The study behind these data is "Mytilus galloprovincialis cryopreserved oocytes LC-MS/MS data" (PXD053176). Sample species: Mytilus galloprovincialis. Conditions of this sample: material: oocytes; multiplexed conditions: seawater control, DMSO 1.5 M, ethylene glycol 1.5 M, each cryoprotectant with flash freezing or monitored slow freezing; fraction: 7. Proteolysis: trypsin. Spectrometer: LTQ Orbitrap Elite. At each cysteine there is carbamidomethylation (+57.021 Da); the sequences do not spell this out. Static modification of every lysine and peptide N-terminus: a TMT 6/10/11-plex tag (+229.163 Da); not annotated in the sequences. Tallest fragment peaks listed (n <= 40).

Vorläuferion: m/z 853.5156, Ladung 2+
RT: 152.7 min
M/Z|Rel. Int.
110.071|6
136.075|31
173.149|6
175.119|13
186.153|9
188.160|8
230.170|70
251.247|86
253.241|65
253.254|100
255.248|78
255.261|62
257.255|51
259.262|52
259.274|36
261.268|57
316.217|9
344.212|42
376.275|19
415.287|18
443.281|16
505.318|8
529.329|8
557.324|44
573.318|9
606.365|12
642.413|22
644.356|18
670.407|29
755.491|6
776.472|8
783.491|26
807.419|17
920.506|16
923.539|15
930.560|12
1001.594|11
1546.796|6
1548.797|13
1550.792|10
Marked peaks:
376.275  y_1 +K
505.318  y_2 +E
606.365  y_3 +T
776.472  y_5 +AV
923.539  y_6 +F
344.212  b_1 +N
443.281  b_2 +V
557.324  b_3 +N
670.407  b_4 +L
783.491  b_5 +I
930.560  b_6 +F
1001.594  b_7 +A
316.217  a_1
415.287  a_2
529.329  a_3
642.413  a_4
230.170  cleaved tag
Best candidate: NVNLIFAVTEK
Conf.: 0.99
Mods: only the fixed ones | Elemental formula: C73[13C]8H134N16[15N]2O21 | Matched intensity: 33% | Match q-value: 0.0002 | Species: Mytilus galloprovincialis | Measured neutral mass: 1705.017 Da